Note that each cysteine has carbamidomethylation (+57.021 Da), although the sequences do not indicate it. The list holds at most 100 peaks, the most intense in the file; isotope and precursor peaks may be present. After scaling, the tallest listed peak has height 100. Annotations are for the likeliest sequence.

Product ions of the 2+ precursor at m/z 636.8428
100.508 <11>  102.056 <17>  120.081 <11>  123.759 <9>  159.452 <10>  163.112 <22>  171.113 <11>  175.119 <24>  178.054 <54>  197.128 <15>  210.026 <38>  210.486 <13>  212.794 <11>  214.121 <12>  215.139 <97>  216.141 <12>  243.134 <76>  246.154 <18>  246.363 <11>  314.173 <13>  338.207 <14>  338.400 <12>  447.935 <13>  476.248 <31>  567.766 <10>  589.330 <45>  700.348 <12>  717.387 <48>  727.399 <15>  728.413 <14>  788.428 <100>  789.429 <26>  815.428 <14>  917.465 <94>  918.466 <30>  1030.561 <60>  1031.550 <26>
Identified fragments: 175.119 is y1 +R, 246.154 is y2 +A, 476.248 is y4 +TE, 589.330 is y5 +L, 717.387 is y6 +Q, 788.428 is y7 +A, 917.465 is y8 +E, 1030.561 is y9 +L, 243.134 is b2 +EL, 338.207 is b3-H2O, 102.056 is a1, 215.139 is a2, 314.173 is internal-LEA, 216.141 is a2 isotope, 789.429 is y7 isotope, 918.466 is y8 isotope
Top hit: ELLEAQLTEAR - almost certain
PTMs: none
Elemental formula: C54H93N15O20
Calculated mass: 1271.6721 Da
Bond coverage: 8 of 10
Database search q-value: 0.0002
Measured neutral mass: 1271.671 Da
Residues the ladder does not order: E1-L2, T8-E9

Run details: The digestion used trypsin. Measured on Q Exactive (HCD).